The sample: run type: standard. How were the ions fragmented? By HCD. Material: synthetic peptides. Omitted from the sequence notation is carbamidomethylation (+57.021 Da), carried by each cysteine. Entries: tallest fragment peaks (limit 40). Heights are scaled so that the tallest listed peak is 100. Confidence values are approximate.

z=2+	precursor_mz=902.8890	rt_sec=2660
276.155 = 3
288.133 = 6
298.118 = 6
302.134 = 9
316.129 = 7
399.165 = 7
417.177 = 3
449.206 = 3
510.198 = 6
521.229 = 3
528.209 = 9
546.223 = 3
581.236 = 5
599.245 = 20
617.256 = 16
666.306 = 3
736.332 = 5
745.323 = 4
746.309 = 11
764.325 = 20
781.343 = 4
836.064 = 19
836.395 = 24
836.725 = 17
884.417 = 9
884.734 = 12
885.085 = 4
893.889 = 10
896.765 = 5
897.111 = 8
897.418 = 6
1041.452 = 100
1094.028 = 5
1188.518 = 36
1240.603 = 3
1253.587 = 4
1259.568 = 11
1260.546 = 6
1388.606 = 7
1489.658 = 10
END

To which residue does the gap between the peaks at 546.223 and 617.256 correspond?
Observed difference: 71.033. Matching residue: alanine (A). Residue mass: 71.037.

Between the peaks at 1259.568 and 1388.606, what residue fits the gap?
The two peaks differ by 129.038; this matches glutamate (E), residue mass 129.043.

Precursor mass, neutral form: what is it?
1803.763 Da, from (m/z − 1.00728) × 2.

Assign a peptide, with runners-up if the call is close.
EWTEAFPYDFQDEK, probability 99%

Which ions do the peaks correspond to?
276.155,y2+
288.133,a2+
298.118,b2-H2O+
302.134,TEA internal
316.129,b2+
399.165,b3-H2O+
417.177,b3+
449.206,TEAF internal
521.229,y8++
528.209,b4-H2O+
546.223,b4+
599.245,b5-H2O+
617.256,b5+
666.306,y5+
736.332,y12-H2O++
745.323,y12++
746.309,b6-H2O+
764.325,b6+
781.343,y6+
893.889,precursor-H2O++
1041.452,y8+
1188.518,y9+
1259.568,y10+
1388.606,y11+
1489.658,y12+

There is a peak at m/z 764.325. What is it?
The annotation at m/z 764.325 is b6+, which stands for the first 6 residues (EWTEAF), charge 1+.

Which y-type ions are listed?
y2, y5, y6, y8, y9, y10, y11 and y12.

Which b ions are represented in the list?
b2, b3, b4, b5 and b6.